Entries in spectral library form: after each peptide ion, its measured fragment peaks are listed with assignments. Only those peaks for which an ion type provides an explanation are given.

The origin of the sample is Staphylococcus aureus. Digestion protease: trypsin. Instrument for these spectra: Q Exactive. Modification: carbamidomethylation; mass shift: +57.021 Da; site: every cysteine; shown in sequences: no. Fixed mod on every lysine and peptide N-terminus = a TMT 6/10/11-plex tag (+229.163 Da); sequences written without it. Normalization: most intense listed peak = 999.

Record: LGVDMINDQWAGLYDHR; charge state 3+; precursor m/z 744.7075
101.071 [67] [immonium Q], 104.053 [145] [immonium M], 110.072 [80] [immonium H], 136.076 [36] [immonium Y], 157.108 [18] [y1-H2O+], 159.092 [584] [immonium W], 175.119 [266] [y1+], 202.082 [31] [int ND-CO],
228.134 [35] [int IN], 230.077 [112] [int ND], 230.170 [72] [whole tag], 244.093 [51] [int DQ], 253.093 [21] [int DH], 294.167 [62] [y2-H2O+], 312.178 [999] [y2+], 315.145 [25] [int QW],
315.259 [26] [a1+], 343.161 [37] [int IND], 343.254 [66] [b1+], 358.135 [45] [int NDQ], 400.276 [65] [b2+], 410.178 [22] [y3-NH3+], 427.205 [44] [y3+], 471.349 [41] [a3+],
499.344 [112] [b3+], 590.268 [99] [y4+], 614.371 [989] [b4+], 703.352 [53] [y5+], 742.363 [18] [y6-H2O+], 760.373 [361] [y6+], 813.400 [24] [y7-H2O+], 830.501 [72] [a6+],
831.411 [390] [y7+], 858.495 [294] [b6+], 972.539 [94] [b7+], 1000.463 [28] [y8-NH3+], 1017.490 [182] [y8+], 1070.540 [20] [b8-NH3+], 1087.565 [227] [b8+], 1128.524 [49] [y9-NH3+],
1145.549 [35] [y9+], 1187.630 [29] [a9+], 1198.600 [23] [b9-NH3+], 1215.625 [129] [b9+], 1260.574 [26] [y10+], 1374.614 [27] [y11+], 1401.703 [44] [b10+]
Estimated confidence: confident

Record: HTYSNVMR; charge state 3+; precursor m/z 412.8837
104.053 [61] [immonium M], 110.072 [85] [immonium H], 112.087 [166] [immonium R-NH3], 136.076 [999] [immonium Y], 158.092 [109] [y1-NH3+], 175.119 [390] [y1+], 230.170 [529] [whole tag], 289.133 [139] [y2-NH3+],
301.151 [75] [int SNV], 306.159 [174] [y2+], 339.234 [421] [a1+], 367.229 [804] [b1+], 405.228 [127] [y3+], 440.282 [146] [a2+], 450.266 [240] [b2-H2O+], 468.277 [342] [b2+],
502.245 [62] [y4-NH3+], 519.271 [166] [y4+], 603.345 [106] [a3+], 606.303 [488] [y5+], 769.366 [92] [y6+]
Estimated confidence: confident

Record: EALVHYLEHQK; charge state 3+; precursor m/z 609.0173
110.072 [999] [immonium H], 136.076 [144] [immonium Y], 230.170 [378] [whole tag], 266.125 [33] [int HQ], 301.130 [38] [int HY], 359.213 [46] [b1+], 376.276 [488] [y1+], 430.250 [133] [b2+],
487.307 [91] [y2-NH3+], 504.334 [424] [y2+], 515.339 [44] [a3+], 543.334 [449] [b3+], 592.324 [41] [y7++], 614.408 [50] [a4+], 641.394 [461] [y3+], 642.402 [956] [b4+],
751.470 [113] [a5+], 752.424 [95] [y4-H2O+], 770.436 [217] [y4+], 779.461 [746] [b5+], 883.520 [195] [y5+], 914.530 [76] [a6+], 942.525 [212] [b6+], 1046.583 [126] [y6+],
1055.610 [89] [b7+], 1184.651 [91] [b8+]
Estimated confidence: confident

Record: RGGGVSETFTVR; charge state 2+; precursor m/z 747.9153
112.087 [109] [immonium R-NH3], 120.081 [233] [immonium F], 157.108 [42] [y1-H2O+], 158.093 [115] [y1-NH3+], 173.129 [108] [int TV-CO], 175.119 [999] [y1+], 201.123 [92] [int TV], 230.170 [194] [whole tag],
257.161 [118] [y2-NH3+], 274.188 [109] [y2+], 358.208 [96] [y3-NH3+], 375.235 [54] [y3+], 386.271 [309] [b1+], 436.743 [121] [b7++], 505.277 [45] [y4-NH3+], 522.304 [45] [y4+],
623.352 [395] [y5+], 639.377 [90] [b5-NH3+], 651.855 [92] [b11-H2O++], 738.910 [706] [prec-H2O++], 839.426 [70] [y7+], 844.484 [157] [a7+], 855.452 [161] [b7-NH3+], 872.479 [259] [b7+],
938.490 [61] [y8+], 945.532 [62] [a8+], 955.516 [164] [b8-H2O+], 973.527 [416] [b8+], 1052.538 [84] [y10+], 1091.549 [47] [y11-H2O+], 1092.604 [154] [a9+], 1102.584 [88] [b9-H2O+],
1103.568 [55] [b9-NH3+], 1109.559 [725] [y11+], 1120.595 [377] [b9+], 1193.647 [113] [a10+], 1203.633 [582] [b10-H2O+], 1204.616 [67] [b10-NH3+], 1221.643 [531] [b10+]
Estimated confidence: confident

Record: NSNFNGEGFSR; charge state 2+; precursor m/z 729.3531
102.055 [98] [immonium E], 112.087 [236] [immonium R-NH3], 120.081 [971] [immonium F], 158.092 [342] [y1-NH3+], 175.119 [806] [y1+], 177.102 [102] [int GF-CO], 187.071 [72] [int GE], 205.097 [70] [int GF],
230.170 [999] [whole tag], 235.108 [62] [int FS], 244.093 [58] [int GEG], 245.124 [429] [y2-NH3+], 262.151 [123] [y2+], 316.218 [243] [a1+], 344.213 [580] [b1+], 392.192 [90] [y3-NH3+],
403.250 [168] [a2+], 431.245 [266] [b2+], 449.213 [105] [y4-NH3+], 466.241 [796] [y4+], 517.293 [113] [a3+], 545.288 [521] [b3+], 652.304 [165] [y6+], 664.361 [199] [a4+],
692.356 [318] [b4+], 749.321 [118] [y7-NH3+], 766.347 [141] [y7+], 789.374 [57] [b5-NH3+], 806.398 [284] [b5+], 846.397 [60] [b6-NH3+], 863.420 [186] [b6+], 913.416 [124] [y8+],
964.468 [121] [a7+], 975.439 [73] [b7-NH3+], 992.462 [241] [b7+], 1027.460 [90] [y9+], 1032.460 [108] [b8-NH3+], 1049.485 [251] [b8+], 1114.491 [160] [y10+]
Estimated confidence: confident